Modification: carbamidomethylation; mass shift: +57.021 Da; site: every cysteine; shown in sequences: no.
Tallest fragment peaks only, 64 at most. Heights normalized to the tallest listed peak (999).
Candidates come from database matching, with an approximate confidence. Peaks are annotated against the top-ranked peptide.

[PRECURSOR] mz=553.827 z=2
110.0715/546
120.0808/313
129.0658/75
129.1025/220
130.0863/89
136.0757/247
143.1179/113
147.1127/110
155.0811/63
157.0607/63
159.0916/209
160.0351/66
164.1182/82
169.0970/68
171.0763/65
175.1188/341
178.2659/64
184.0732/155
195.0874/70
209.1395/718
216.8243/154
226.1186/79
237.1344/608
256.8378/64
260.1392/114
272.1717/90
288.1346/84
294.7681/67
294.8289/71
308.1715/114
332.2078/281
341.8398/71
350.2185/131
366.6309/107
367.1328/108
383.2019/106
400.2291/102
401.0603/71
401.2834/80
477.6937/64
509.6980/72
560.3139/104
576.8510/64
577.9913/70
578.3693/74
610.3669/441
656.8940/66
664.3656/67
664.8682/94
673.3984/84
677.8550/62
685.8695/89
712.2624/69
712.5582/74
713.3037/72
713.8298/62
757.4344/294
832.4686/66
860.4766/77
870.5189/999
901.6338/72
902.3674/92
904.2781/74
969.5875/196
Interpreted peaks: 175.1188 y1 +R, 400.2291 y3 +PQ, 610.3669 y5 +PI, 757.4344 y6 +F, 870.5189 y7 +L, 969.5875 y8 +V, 237.1344 b2 +HV, 350.2185 b3 +L, 383.2019 y3-NH3, 332.2078 b3-H2O, 209.1395 a2, 226.1186 int PQ, 110.0715 imm(H), 120.0808 imm(F)
Best hit: HVLFPIPQR (0.99)
Mods: none | Molecular formula: C53H83N15O11 | Calculated mass: 1105.6396 Da | Matched intensity: 53% | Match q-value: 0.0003 | Source protein: NADH:ubiquinone oxidoreductase, NDUFS4/18 kDa subunit (A0A0F7SJN4) | Location: 1604-1612 | Measured neutral mass: 1105.639 Da | Residues the ladder does not order: P5-I6, P7-Q8

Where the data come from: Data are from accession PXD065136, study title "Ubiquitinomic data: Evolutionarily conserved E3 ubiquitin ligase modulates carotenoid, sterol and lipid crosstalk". Sample organism: Phaffia rhodozyma. The sample: strain: CBS 6938; material: cells; time: 12 h culture; extract: K-ε-GG ubiquitin remnant peptide enrichment. Protease used: trypsin. Peptides were fragmented with HCD and the spectra were recorded on Q Exactive HF-X.